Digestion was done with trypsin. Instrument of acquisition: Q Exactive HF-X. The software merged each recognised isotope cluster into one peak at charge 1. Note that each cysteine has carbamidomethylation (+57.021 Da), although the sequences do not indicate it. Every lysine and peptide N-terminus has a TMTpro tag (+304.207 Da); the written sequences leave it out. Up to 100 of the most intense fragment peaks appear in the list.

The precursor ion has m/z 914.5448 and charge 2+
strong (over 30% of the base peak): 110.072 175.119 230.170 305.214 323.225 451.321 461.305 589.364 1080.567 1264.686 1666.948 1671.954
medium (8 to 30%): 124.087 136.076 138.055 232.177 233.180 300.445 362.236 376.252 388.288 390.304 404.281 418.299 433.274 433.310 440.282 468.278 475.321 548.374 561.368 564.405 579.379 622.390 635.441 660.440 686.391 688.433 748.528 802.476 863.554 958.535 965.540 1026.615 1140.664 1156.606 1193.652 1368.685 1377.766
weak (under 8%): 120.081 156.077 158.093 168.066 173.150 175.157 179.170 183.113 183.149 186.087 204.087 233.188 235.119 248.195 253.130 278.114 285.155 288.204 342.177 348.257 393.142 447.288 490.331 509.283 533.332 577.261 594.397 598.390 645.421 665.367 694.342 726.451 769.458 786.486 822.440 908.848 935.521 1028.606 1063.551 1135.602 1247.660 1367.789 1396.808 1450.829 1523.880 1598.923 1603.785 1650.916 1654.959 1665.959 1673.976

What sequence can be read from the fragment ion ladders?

For the precursor at m/z 914.5448 in charge state 2+, the neutral mass is 1827.075 Da.

Here is the y series, read from the C-terminus and starting from water plus a proton (19.018):
y1 451.321: +432.303 = K(+304.21)
y2 564.405: +113.084 = L/I
y3 635.441: +71.036 = A
y4 748.528: +113.087 = L/I
y5 863.554: +115.026 = D
y6 1026.615: +163.061 = Y
y7 1140.664: +114.049 = N
y9 1367.789: +227.125 = a gap consistent with A + R, or L/I + N, or Q + V
Interval from the last y ion to the full peptide (MH+): 460.29 = a gap consistent with R, or G + V, after taking off the terminal +304.21

The b series is read from the N-terminus and starts from a proton (1.007):
b1 362.236: +361.229 = G with the terminal +304.21
b2 461.305: +99.069 = V
b3 589.364: +128.059 = Q
b4 688.433: +99.069 = V
b5 802.476: +114.043 = N
b6 965.540: +163.064 = Y
b7 1080.567: +115.027 = D
b8 1193.652: +113.085 = L/I
b9 1264.686: +71.034 = A
b10 1377.766: +113.080 = L/I
What is left from the last b ion to MH+ less water: 432.31 = K(+304.21)

For the matched peptide, GVQVNYDLALK, the calculated mass is 1827.075 Da. The ladders do not distinguish L from I.

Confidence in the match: 99%
Matched peaks:
451.32	y1
1080.57	b7
305.21	tag ion
589.36	b3
461.31	b2
1264.69	b9
362.24	b1
564.41	y2
688.43	b4
1193.65	b8
748.53	y4
635.44	y3
1140.66	y7
802.48	b5
433.31	a2
561.37	a3
136.08	immonium Y
1377.77	b10
965.54	b6
1026.62	y6
863.55	y5
660.44	a4
393.14	int NYD
1367.79	y9
278.11	int NY
1247.66	b9-17
342.18	int QVN